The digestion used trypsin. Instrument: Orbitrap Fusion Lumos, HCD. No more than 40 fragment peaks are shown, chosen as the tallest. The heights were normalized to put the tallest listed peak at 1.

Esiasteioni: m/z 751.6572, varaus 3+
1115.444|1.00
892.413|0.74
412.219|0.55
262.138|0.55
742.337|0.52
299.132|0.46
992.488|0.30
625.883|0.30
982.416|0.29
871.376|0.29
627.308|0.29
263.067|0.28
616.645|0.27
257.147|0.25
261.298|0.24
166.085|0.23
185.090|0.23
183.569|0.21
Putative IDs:
1. SPNIFFADVM(+15.99)DEEDAFFDK (99%)
Molecular formula: C102H141N21O35S | Precursor mass error: -5.4 ppm | Explained intensity: 74% | Measured neutral mass: 2251.950 Da | Stretches of unproven order: S1-P2, F5-D8, V9-M10, D11-E12, A15-F17, D18-K19
Interpreted peaks: y2 262.138 | y5 627.308 | y6 742.337 | y7 871.376 | y9 1115.444 | b2 185.090 | b3 299.132 | b4 412.219 | b8 892.413 | y8-H2O 982.416 | int. M(+15.99)D 263.067